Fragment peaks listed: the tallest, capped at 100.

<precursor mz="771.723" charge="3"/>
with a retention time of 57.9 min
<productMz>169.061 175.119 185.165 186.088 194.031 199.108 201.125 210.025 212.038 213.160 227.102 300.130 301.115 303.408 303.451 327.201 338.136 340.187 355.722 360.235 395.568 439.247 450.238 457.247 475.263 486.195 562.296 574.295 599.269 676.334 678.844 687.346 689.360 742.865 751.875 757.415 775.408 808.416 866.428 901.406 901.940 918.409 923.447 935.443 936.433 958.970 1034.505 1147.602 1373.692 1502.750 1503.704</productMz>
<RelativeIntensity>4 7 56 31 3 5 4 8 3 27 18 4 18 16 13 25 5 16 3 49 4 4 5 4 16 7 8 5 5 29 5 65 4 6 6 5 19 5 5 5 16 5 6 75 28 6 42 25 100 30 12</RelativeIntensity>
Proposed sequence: VLNANADIEPELVC(cam)VNSN(deam)GKR
P(correct): 99%
PTMs: carbamidomethylation on C14 and deamidation on N18
Formula: C96H161N29O35S
Neutral mass: 2312.147 Da
Residues the ladder does not order: V1-L2, A4-D7, P10-E11, G19-K20
Peak identities: {"y1": 175.119, "a2": 185.165, "internal NA": 186.088, "internal EP-CO": 199.108, "b2": 213.160, "internal EP": 227.102, "internal NAN": 300.130, "internal NAD": 301.115, "b3": 327.201, "internal IEP": 340.187, "y3": 360.235, "y4": 475.263, "y5": 562.296, "y10^2": 574.295, "y6": 676.334, "y12-NH3^2": 678.844, "y12^2": 687.346, "y13-H2O^2": 742.865, "y13^2": 751.875, "y7": 775.408, "y14^2": 808.416, "y8-NH3": 918.409, "b9-NH3": 923.447, "y8": 935.443, "y9": 1034.505, "y10": 1147.602, "y12": 1373.692, "y13": 1502.750}

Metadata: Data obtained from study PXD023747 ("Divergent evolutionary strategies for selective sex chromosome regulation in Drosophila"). The analysed material came from Drosophila virilis. Sample details: treatment: FLAG-only control pull-down; extract: anti-FLAG affinity purification, on-bead tryptic digest. The digest was prepared with trypsin. Acquired on Q Exactive HF with HCD.